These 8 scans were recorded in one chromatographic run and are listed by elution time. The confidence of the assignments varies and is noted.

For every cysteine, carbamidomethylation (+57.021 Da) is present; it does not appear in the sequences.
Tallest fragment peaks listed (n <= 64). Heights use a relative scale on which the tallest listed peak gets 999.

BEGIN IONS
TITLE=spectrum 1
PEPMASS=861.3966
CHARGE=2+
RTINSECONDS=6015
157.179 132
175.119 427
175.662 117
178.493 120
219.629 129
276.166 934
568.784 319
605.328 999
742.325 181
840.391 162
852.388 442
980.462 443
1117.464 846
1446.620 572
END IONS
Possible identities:
1. (fo)-WNQERPYDISETR (uncertain)
Explained peaks: {"175.119": "y1", "276.166": "y2", "605.328": "y5", "980.462": "y8", "568.784": "y9(2+)", "742.325": "b5", "1117.464": "b8", "1446.620": "b11", "852.388": "prec-H2O(2+)"}

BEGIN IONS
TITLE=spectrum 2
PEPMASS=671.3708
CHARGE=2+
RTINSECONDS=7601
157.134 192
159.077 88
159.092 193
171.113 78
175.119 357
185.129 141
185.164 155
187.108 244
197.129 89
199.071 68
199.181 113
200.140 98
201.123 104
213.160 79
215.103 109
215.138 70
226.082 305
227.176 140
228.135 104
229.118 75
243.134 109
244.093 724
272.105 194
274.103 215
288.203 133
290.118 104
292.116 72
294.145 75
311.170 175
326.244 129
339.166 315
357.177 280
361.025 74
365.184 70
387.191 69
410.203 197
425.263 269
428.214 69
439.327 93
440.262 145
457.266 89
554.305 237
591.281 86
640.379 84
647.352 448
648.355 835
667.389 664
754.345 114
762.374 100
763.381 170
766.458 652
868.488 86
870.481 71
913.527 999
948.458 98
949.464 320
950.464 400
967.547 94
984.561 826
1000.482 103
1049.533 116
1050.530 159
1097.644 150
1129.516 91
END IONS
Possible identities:
1. ENLAFVLEHLR as its M+1 isotope (secure)
Modified residues: none
Elemental formula: C61H97N17O17
Theoretical neutral mass: 1339.7248 Da
Protein: GGDEF domain-containing protein (aq_387, O66708)
Residues: 455-465
Explained peaks: {"175.119": "y1", "288.203": "y2", "425.263": "y3", "554.305": "y4", "667.389": "y5", "766.458": "y6", "913.527": "y7", "457.266": "y7(2+)", "984.561": "y8", "1097.644": "y9", "244.093": "b2", "357.177": "b3", "428.214": "b4", "226.082": "b2-H2O", "339.166": "b3-H2O", "410.203": "b4-H2O", "157.134": "internal LA-CO", "185.129": "internal LA", "185.164": "internal VL-CO", "200.140": "internal NL-CO", "213.160": "internal VL", "215.138": "internal LE-CO", "228.135": "internal NL", "243.134": "internal LE"}

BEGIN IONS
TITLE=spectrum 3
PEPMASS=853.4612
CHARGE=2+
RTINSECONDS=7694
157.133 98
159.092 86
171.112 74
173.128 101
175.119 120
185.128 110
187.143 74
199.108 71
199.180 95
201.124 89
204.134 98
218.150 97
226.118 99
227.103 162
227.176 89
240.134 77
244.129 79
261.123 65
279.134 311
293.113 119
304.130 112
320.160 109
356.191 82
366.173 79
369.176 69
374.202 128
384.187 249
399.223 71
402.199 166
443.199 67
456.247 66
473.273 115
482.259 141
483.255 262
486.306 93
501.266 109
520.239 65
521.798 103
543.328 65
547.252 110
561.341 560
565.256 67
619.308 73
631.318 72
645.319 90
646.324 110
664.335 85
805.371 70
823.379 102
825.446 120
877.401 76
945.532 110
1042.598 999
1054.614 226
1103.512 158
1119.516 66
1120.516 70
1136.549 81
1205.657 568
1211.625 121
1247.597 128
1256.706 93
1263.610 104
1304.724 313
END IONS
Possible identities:
1. GTSGVVYPAAELPFVAK (probable)
Modified residues: none
Elemental formula: C80H124N18O23
Theoretical neutral mass: 1704.9087 Da
Protein: NAD-dependent protein deacylase (cobB, O67919)
Residues: 176-192
Explained peaks: {"218.150": "y2", "561.341": "y5", "945.532": "y9", "473.273": "y9(2+)", "1042.598": "y10", "521.798": "y10(2+)", "1205.657": "y11", "1304.724": "y12", "402.199": "b5", "501.266": "b6", "664.335": "b7", "201.124": "y2-NH3", "384.187": "b5-H2O", "483.255": "b6-H2O", "646.324": "b7-H2O", "374.202": "a5", "171.112": "internal VA", "226.118": "internal SGV-H2O", "240.134": "internal PAA", "244.129": "internal SGV", "261.123": "internal YP", "369.176": "internal PAAE", "482.259": "internal PAAEL"}

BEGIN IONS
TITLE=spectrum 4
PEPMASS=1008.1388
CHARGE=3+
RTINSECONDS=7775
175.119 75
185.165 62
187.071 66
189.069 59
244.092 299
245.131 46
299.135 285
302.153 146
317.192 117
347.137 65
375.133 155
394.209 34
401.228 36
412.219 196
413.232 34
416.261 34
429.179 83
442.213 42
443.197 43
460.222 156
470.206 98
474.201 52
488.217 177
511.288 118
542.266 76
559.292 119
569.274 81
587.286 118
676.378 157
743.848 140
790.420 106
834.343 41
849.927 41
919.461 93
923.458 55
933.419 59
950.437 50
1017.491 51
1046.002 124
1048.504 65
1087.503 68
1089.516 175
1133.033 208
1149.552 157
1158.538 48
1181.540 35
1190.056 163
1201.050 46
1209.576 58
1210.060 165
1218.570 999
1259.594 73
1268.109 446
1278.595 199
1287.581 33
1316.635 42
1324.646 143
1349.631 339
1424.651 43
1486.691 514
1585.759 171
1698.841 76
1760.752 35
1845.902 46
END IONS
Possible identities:
1. GEGMLVGNSSGGMFLVHAETEENPYVAAR (secure)
Modified residues: none
Elemental formula: C129H200N36O44S2
Theoretical neutral mass: 3021.3961 Da
Protein: 3-dehydroquinate synthase homolog (aq_1922, O67751)
Residues: 182-210
Explained peaks: {"175.119": "y1", "317.192": "y3", "416.261": "y4", "676.378": "y6", "790.420": "y7", "919.461": "y8", "1048.504": "y9", "1149.552": "y10", "1278.595": "y11", "1349.631": "y12", "1486.691": "y13", "743.848": "y13(2+)", "1585.759": "y14", "1698.841": "y15", "849.927": "y15(2+)", "1845.902": "y16", "923.458": "y16(2+)", "1017.491": "y18(2+)", "1046.002": "y19(2+)", "1089.516": "y20(2+)", "1133.033": "y21(2+)", "1190.056": "y22(2+)", "1218.570": "y23(2+)", "1268.109": "y24(2+)", "1324.646": "y25(2+)", "187.071": "b2", "244.092": "b3", "375.133": "b4", "488.217": "b5", "587.286": "b6", "1424.651": "b28(2+)", "1181.540": "y22-NH3(2+)", "1210.060": "y23-NH3(2+)", "1259.594": "y24-NH3(2+)", "470.206": "b5-H2O", "569.274": "b6-H2O", "347.137": "a4", "460.222": "a5", "559.292": "a6", "189.069": "internal GM", "245.131": "internal ML", "302.153": "internal GML"}

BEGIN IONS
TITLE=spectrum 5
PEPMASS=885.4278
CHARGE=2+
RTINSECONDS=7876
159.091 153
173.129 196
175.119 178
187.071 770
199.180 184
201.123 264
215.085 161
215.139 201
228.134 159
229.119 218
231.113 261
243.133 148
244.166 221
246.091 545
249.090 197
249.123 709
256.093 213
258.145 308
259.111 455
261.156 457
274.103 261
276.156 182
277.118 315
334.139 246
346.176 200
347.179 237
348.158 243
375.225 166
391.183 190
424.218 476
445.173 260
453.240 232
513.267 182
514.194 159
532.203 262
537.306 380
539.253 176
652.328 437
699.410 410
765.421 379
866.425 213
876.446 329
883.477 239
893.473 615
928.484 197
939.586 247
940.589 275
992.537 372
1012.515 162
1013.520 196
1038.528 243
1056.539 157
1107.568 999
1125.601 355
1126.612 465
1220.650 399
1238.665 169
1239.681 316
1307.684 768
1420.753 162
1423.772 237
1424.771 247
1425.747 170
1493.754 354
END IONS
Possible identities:
1. EFGESLDVQLDLYNK (probable)
Modified residues: none
Elemental formula: C79H120N18O28
Theoretical neutral mass: 1768.8519 Da
Protein: Lipopolysaccharide assembly protein A domain-containing protein (aq_1558, O67508)
Residues: 111-125
Explained peaks: {"261.156": "y2", "424.218": "y3", "537.306": "y4", "652.328": "y5", "765.421": "y6", "893.473": "y7", "992.537": "y8", "1107.568": "y9", "1220.650": "y10", "1307.684": "y11", "1493.754": "y13", "277.118": "b2", "334.139": "b3", "876.446": "y7-NH3", "259.111": "b2-H2O", "445.173": "b4-H2O", "532.203": "b5-H2O", "249.123": "a2", "173.129": "internal SL-CO", "187.071": "internal GE", "201.123": "internal SL", "228.134": "internal VQ", "229.119": "internal LD", "256.093": "internal GES-H2O", "274.103": "internal GES"}

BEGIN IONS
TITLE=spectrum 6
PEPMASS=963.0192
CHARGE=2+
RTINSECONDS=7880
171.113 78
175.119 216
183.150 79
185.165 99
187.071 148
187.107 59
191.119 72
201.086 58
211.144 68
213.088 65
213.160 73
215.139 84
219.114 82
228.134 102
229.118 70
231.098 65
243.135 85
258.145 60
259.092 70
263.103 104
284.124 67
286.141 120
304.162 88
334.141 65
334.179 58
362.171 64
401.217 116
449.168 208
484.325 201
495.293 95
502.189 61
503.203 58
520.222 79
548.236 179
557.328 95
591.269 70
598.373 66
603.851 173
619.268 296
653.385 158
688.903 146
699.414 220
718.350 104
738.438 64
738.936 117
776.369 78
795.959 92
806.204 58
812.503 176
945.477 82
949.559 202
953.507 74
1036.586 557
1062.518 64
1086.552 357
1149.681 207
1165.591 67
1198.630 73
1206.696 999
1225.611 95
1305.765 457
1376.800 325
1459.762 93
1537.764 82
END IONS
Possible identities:
1. GEFDVAVGISHITNPLVR as its M+1 isotope (secure)
Modified residues: none
Elemental formula: C86H138N24O26
Theoretical neutral mass: 1923.0214 Da
Protein: Reverse gyrase 2 (rgy2, O67226)
Residues: 358-375
Explained peaks: {"175.119": "y1", "484.325": "y4", "598.373": "y5", "699.414": "y6", "812.503": "y7", "949.559": "y8", "1036.586": "y9", "1149.681": "y10", "1206.696": "y11", "603.851": "y11(2+)", "1305.765": "y12", "653.385": "y12(2+)", "1376.800": "y13", "688.903": "y13(2+)", "738.438": "y14(2+)", "795.959": "y15(2+)", "187.071": "b2", "334.141": "b3", "449.168": "b4", "548.236": "b5", "619.268": "b6", "718.350": "b7", "1225.611": "b12", "1537.764": "b15", "953.507": "prec-H2O(2+)", "171.113": "internal VA", "183.150": "internal PL-CO", "185.165": "internal LV-CO", "211.144": "internal PL", "213.160": "internal LV", "215.139": "internal IT", "228.134": "internal AVG", "258.145": "internal GIS", "263.103": "internal FD", "286.141": "internal DVA", "362.171": "internal FDV", "738.936": "y14(2+)+i"}

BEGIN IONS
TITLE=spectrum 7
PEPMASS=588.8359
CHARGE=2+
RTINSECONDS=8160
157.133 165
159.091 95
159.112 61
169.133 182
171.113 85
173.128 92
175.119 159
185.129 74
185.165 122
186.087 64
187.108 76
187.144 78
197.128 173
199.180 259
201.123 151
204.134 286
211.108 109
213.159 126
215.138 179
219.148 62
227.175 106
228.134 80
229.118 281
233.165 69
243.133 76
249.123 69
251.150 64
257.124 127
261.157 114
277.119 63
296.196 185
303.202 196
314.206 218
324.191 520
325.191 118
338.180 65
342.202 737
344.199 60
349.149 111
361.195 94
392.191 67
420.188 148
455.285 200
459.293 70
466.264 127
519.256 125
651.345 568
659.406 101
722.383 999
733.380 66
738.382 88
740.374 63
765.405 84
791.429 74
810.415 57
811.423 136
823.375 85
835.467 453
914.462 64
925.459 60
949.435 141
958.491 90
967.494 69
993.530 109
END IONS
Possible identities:
1. (fo)-LSLIAGQYVGK (probable)
Modified residues: formylation on the N-terminus
Elemental formula: C54H89N13O16
Theoretical neutral mass: 1175.6550 Da
Protein: Fructose-1,6-bisphosphate aldolase/phosphatase (fbp, O67659)
Residues: 221-231
Explained peaks: {"204.134": "y2", "303.202": "y3", "466.264": "y4", "651.345": "y6", "722.383": "y7", "835.467": "y8", "229.118": "b2", "342.202": "b3", "455.285": "b4", "187.108": "y2-NH3", "211.108": "b2-H2O", "324.191": "b3-H2O", "201.123": "a2", "314.206": "a3", "157.133": "internal IA-CO", "185.129": "internal IA", "186.087": "internal GQ", "199.180": "internal LI-CO", "227.175": "internal LI", "257.124": "internal AGQ", "349.149": "internal GQY", "420.188": "internal AGQY"}

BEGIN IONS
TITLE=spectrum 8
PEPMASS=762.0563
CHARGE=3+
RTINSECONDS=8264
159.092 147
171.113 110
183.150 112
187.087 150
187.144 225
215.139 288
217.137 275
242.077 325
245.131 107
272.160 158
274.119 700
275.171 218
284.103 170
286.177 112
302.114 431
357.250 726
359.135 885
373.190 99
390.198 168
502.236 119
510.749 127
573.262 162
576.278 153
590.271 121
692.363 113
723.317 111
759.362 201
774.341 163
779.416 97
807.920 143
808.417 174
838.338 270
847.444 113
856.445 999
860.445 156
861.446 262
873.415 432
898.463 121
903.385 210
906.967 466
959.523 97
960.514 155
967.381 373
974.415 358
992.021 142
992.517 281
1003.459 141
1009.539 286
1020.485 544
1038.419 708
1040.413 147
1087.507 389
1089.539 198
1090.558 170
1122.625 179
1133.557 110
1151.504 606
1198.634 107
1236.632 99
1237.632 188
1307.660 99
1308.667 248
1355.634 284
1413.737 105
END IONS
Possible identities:
1. DWGITPGSGPGHLGLFGYDPIK (probable)
Modified residues: none
Elemental formula: C107H154N26O30
Theoretical neutral mass: 2283.1324 Da
Protein: Probable 2,3-bisphosphoglycerate-independent phosphoglycerate mutase (apgM, O66820)
Residues: 59-80
Explained peaks: {"357.250": "y3", "692.363": "y6", "1009.539": "y9", "1122.625": "y10", "779.416": "y15(2+)", "807.920": "y16(2+)", "856.445": "y17(2+)", "906.967": "y18(2+)", "992.021": "y20(2+)", "302.114": "b2", "359.135": "b3", "573.262": "b5", "992.517": "y9-NH3", "847.444": "y17-H2O(2+)", "898.463": "y18-NH3(2+)", "284.103": "b2-H2O", "274.119": "a2", "272.160": "internal GIT", "159.092": "imm(W)", "808.417": "y16(2+)+i"}

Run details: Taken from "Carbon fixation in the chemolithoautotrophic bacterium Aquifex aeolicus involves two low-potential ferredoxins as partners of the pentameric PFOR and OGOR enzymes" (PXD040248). The sample was prepared from Aquifex aeolicus. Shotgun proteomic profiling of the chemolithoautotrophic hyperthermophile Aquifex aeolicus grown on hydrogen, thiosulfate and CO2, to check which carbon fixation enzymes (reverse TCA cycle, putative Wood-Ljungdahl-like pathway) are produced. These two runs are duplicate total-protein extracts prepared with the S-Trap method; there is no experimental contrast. Cleavage enzyme: trypsin. Mass spectrometer Q Exactive, fragmentation HCD.